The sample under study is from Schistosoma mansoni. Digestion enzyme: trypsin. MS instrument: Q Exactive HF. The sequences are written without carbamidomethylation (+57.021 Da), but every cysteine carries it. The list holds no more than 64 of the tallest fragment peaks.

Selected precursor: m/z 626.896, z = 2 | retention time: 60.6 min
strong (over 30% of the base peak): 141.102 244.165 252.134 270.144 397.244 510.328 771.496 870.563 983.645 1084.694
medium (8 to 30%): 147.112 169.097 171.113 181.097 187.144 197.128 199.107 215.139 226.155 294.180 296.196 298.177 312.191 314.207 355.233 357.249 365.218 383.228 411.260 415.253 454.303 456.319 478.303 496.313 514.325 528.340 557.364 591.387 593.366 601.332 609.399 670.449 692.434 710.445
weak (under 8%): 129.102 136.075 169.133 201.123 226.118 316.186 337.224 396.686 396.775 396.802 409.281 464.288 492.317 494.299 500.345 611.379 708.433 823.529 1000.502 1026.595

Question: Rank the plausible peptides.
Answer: APTIVTLTVLPK
ID confidence: almost certain

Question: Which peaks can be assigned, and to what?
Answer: {"129.102": "y1-18", "141.102": "a2", "147.112": "y1", "169.097": "b2", "171.113": "int(PT-28)", "181.097": "int(PT-18)", "187.144": "int(TI-28)", "197.128": "int(TI-18)", "199.107": "int(PT)", "201.123": "int(VT)", "215.139": "int(TI)", "226.155": "y2-18", "244.165": "y2", "252.134": "b3-18", "270.144": "b3", "294.180": "int(PTI-18)", "296.196": "int(TIV-18)", "298.177": "int(TLT-18)", "312.191": "int(PTI)", "314.207": "int(TIV)", "316.186": "int(TLT)", "355.233": "a4", "357.249": "y3", "365.218": "b4-18", "383.228": "b4", "411.260": "int(PTIV)", "415.253": "int(TIVT)", "456.319": "y4", "464.288": "b5-18", "557.364": "y5", "670.449": "y6", "771.496": "y7", "870.563": "y8", "983.645": "y9", "1084.694": "y10"}

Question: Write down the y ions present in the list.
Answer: y1, y2, y3, y4, y5, y6, y7, y8, y9 and y10.

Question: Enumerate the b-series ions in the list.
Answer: b2, b3 and b4.